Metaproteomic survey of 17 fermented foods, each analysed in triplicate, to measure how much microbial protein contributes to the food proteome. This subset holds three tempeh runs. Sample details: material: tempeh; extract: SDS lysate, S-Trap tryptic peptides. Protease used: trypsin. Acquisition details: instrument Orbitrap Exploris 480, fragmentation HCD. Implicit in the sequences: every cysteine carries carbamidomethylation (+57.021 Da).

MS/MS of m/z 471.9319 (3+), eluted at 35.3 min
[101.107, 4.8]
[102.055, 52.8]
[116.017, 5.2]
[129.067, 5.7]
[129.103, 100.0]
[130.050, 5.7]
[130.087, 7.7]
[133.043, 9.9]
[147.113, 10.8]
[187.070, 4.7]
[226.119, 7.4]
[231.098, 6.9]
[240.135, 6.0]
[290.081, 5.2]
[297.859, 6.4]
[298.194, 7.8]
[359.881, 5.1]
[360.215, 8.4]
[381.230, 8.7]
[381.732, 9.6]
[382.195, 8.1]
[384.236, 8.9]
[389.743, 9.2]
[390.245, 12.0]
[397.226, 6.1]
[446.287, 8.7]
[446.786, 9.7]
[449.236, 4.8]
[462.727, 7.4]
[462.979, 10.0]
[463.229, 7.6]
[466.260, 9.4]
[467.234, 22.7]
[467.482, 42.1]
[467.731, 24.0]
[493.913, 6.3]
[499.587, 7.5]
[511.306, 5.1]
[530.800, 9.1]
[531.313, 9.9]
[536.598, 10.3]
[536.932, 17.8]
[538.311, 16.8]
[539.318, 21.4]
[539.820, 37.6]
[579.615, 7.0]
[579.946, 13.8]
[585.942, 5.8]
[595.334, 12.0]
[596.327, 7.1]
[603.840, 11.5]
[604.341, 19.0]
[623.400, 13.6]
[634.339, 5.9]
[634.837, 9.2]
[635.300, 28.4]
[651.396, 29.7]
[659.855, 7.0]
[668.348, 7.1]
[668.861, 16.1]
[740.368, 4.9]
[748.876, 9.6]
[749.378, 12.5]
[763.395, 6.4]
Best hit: NRLPGLKGETSNK
Certainty: firm, 99%
Mods: none
Calculated monoisotopic mass: 1412.7736 Da
Observed mass: 1412.774 Da
Order taken from the database: N1-L3, P4-G5, G8-E9, T10-N12
Interpreted peaks:
147.113: y1
449.236: y4
635.300: y6
763.395: y7
384.236: b3
538.311: b5
651.396: b6
390.245: b7++
634.339: b12++
129.103: y1-H2O
130.087: y1-NH3
381.732: b7-NH3++
623.400: a6
466.260: p-NH3+++
101.107: imm. K
102.055: imm. E